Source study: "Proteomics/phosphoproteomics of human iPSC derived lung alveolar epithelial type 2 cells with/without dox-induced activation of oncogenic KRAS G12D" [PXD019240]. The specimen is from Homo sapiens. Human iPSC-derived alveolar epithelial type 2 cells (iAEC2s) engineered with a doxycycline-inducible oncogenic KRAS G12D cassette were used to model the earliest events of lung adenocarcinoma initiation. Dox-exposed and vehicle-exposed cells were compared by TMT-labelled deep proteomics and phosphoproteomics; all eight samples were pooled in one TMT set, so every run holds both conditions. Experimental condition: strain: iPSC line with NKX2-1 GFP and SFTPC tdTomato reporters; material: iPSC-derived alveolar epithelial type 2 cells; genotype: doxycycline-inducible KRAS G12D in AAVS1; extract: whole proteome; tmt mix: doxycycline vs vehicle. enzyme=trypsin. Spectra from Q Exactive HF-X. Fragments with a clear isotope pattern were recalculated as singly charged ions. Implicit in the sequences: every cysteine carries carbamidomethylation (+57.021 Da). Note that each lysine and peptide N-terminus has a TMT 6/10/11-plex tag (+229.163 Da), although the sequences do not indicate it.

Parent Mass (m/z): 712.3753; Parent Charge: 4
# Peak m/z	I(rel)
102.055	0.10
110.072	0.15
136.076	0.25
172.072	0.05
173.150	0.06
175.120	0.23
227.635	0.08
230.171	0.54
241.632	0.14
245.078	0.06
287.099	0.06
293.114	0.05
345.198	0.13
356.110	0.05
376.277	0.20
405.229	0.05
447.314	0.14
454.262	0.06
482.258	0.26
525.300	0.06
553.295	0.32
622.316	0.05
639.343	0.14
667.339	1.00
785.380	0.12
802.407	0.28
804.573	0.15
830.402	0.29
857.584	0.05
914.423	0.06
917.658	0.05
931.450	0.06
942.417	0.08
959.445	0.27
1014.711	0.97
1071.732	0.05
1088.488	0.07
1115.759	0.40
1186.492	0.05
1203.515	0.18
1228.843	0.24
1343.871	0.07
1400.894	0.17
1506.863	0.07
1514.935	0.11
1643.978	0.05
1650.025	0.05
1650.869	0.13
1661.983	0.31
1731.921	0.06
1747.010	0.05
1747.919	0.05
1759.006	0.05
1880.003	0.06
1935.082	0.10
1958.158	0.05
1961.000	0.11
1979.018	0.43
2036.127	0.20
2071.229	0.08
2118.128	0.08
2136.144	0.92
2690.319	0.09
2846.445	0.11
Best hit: DHANYEEDENGDITPIKAK
Confidence in the match: almost certain, 99%
Chemical formula: C115[13C]12H199N28[15N]3O42
Intensity explained: 66%
Protein's organism: Homo sapiens
Neutral mass: 2845.472 Da
Stretches of unproven order: none
Annotation: {"y1 +K": 376.277, "y2 +A": 447.314, "y3 +K": 804.573, "y4 +I": 917.658, "y5 +P": 1014.711, "y6 +T": 1115.759, "y7 +I": 1228.843, "y8 +D": 1343.871, "y9 +G": 1400.894, "y10 +N": 1514.935, "y11 +E": 1643.978, "y12 +D": 1759.006, "b1 +D": 345.198, "b2 +H": 482.258, "b2²⁺": 241.632, "b3 +A": 553.295, "b4 +N": 667.339, "b5 +Y": 830.402, "b6 +E": 959.445, "b7 +E": 1088.488, "b8 +D": 1203.515, "b6-NH3": 942.417, "b8-NH3": 1186.492, "a2": 454.262, "a3": 525.300, "a4": 639.343, "a5": 802.407, "a6": 931.450, "internal NG": 172.072, "internal ED": 245.078, "internal NGD": 287.099, "internal YE": 293.114, "immonium E": 102.055, "immonium H": 110.072, "immonium Y": 136.076, "whole tag": 230.171}